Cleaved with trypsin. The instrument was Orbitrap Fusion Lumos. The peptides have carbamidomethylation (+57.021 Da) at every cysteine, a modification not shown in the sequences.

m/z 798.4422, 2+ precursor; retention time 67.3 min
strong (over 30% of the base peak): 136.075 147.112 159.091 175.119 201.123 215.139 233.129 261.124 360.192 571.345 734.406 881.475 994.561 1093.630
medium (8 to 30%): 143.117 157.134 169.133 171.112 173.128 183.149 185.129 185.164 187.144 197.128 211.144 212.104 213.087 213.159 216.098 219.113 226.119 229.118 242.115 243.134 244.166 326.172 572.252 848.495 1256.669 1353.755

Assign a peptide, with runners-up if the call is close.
{"EIPYVLFYPDLVK": "99%"}

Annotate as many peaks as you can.
y1 +K (147.112); y5 (571.345); y6 +Y (734.406); y7 +F (881.475); y8 +L (994.561); y9 +V (1093.630); y11 +PY (1353.755); b2 +EI (243.134); a2 (215.139); internal-PDL (326.172); internal-PYV (360.192); imm Y (136.075)

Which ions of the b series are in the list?
b2.